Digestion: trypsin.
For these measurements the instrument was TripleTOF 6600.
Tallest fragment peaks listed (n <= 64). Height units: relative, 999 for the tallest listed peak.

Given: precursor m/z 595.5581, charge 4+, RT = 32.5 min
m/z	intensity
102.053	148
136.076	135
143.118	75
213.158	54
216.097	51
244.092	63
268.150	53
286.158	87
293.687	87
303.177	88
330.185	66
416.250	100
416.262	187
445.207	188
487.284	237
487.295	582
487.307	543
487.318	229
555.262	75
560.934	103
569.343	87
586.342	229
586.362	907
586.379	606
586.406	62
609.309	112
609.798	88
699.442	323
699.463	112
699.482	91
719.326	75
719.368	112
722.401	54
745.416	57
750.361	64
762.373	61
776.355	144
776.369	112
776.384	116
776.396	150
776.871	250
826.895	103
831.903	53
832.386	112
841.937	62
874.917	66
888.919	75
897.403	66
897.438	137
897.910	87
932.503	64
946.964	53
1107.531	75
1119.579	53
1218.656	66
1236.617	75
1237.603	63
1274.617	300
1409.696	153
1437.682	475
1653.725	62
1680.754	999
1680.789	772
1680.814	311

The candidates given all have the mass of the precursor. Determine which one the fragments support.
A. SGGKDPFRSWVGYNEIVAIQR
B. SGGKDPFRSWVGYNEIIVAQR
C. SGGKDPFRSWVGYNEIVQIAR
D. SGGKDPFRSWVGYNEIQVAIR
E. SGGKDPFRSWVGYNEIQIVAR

A, that is, SGGKDPFRSWVGYNEIVAIQR.

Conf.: firm
What each peak is: {"303.177": "y2+", "416.262": "y3+", "487.295": "y4+", "586.362": "y5+", "293.687": "y5++", "699.442": "y6+", "445.207": "b5+", "609.309": "b11++", "1274.617": "b12+", "1437.682": "b13+", "776.369": "b14++", "1680.789": "b15+", "560.934": "b15+++", "897.438": "b16++", "946.964": "b17++", "569.343": "y5-NH3+", "831.903": "b15-H2O++", "832.386": "b15-NH3++", "888.919": "b16-NH3++", "1409.696": "a13+", "213.158": "int(IV)", "216.097": "int(NE-CO)", "244.092": "int(NE)", "102.053": "imm. E", "136.076": "imm. Y"}